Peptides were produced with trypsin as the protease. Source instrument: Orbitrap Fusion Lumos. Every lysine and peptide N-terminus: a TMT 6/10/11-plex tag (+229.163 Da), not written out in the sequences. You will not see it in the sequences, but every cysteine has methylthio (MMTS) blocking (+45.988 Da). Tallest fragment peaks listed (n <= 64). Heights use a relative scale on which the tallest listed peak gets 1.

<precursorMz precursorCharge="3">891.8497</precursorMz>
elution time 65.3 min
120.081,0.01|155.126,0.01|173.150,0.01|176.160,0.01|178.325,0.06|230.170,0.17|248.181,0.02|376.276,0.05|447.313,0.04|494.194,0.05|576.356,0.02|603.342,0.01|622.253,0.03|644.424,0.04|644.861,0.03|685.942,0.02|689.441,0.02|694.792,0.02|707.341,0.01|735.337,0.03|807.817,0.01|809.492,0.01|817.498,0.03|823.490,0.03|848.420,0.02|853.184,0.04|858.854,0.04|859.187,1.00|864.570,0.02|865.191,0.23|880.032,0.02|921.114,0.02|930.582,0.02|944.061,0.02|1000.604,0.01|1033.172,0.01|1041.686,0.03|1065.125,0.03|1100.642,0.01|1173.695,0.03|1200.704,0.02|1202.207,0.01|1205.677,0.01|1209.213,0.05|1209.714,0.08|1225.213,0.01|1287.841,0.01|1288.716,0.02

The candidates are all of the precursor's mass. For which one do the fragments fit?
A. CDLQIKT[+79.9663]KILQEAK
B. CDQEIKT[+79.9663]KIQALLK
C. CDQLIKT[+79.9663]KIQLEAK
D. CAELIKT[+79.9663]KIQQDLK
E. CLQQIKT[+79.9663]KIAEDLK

Answer: C (CDQLIKT[+79.9663]KIQLEAK). Compare the matched b and y ions: 12 for A, 3 for B, 14 for C, 1 for D and 1 for E.

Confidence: 0.99
Peak labels: tag ion 230.170; y1 376.276; y2 447.313; b2 494.194; y3 576.356; b6++ 603.342; b3 622.253; y7++ 644.424; b7-H3PO4++ 644.861; y8-H3PO4++ 685.942; y4 689.441; a4 707.341; b4 735.337; y5 817.498; b8-H3PO4++ 823.490; b5 848.420; prec-H3PO4+++ 859.187; y9-H3PO4++ 864.570; b9-H3PO4++ 880.032; y10-H3PO4++ 921.114; y6 930.582; b10-H3PO4++ 944.061; b11-H3PO4++ 1000.604; y12-H3PO4++ 1041.686; b12-H3PO4++ 1065.125; b13-H3PO4++ 1100.642; b6 1205.677; y7 1287.841; b7-H3PO4 1288.716